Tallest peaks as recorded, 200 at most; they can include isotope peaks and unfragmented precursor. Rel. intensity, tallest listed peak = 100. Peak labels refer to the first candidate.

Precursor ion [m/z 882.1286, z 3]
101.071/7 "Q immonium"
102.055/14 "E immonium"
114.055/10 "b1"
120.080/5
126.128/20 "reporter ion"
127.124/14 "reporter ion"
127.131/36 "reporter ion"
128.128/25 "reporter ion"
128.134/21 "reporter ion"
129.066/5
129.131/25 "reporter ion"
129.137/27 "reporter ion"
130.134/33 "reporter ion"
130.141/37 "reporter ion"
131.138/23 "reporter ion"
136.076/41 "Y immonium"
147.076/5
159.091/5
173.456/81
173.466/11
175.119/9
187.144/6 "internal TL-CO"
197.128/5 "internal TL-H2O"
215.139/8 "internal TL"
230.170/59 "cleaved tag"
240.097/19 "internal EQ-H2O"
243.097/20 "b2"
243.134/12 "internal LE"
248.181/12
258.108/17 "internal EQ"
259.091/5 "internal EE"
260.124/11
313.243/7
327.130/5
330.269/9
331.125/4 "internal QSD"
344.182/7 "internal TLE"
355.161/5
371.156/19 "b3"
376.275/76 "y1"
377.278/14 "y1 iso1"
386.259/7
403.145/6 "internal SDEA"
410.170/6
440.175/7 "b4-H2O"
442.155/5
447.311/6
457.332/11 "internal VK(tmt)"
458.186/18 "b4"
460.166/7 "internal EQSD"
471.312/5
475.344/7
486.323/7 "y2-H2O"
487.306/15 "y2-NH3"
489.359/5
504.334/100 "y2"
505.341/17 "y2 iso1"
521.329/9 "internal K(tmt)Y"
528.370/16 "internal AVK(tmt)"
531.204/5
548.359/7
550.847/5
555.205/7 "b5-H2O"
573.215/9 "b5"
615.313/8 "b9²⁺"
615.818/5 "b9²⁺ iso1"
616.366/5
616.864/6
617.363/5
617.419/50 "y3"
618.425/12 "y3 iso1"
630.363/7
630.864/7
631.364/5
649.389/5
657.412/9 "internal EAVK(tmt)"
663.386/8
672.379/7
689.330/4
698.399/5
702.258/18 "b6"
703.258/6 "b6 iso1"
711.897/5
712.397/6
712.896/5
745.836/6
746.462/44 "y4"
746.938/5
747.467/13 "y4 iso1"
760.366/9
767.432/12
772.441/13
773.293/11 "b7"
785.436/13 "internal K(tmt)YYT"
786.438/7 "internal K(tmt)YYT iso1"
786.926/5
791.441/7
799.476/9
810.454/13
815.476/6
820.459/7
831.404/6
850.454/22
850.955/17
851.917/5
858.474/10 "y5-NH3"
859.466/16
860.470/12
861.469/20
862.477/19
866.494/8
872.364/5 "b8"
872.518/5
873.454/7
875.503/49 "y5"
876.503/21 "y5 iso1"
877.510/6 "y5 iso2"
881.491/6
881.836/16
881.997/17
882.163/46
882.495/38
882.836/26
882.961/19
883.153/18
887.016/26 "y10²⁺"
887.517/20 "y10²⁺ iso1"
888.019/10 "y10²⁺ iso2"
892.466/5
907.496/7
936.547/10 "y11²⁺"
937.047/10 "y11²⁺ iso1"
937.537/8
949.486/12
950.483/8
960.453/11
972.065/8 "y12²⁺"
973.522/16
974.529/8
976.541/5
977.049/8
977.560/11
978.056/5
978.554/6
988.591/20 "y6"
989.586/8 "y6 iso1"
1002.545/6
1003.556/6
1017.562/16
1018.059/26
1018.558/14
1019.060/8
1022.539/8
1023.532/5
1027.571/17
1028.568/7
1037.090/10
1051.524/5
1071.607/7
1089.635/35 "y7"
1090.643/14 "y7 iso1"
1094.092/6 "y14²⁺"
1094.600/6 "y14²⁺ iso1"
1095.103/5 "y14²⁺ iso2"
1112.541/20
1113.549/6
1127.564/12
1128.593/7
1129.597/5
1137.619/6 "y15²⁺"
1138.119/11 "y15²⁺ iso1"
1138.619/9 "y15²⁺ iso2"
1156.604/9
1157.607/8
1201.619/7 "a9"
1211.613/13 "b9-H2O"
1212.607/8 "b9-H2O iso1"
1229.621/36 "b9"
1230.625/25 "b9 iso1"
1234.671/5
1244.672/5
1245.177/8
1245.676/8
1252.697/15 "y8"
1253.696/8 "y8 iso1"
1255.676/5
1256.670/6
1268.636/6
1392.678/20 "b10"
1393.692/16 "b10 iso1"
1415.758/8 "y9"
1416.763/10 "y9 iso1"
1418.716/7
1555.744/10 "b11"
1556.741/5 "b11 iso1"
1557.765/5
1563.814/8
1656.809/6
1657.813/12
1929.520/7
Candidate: (ac)-AEQSDEAVK(tmt)YYTLEEIQK(tmt) (confident)
Calculated monoisotopic mass: 2643.3685 Da; Protein match: Cytochrome b5 (CYB5A, P00167); Position in protein: 2-19; Precursor neutral mass: 2643.364 Da; Stretches of unproven order: none

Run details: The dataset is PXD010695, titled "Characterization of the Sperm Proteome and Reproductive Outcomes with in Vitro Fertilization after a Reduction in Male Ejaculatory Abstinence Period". Taxonomy: Homo sapiens. Conditions of this sample: material: sperm from semen; clinical group: normal. Digestion enzyme: trypsin. Setup: Orbitrap Fusion, HCD.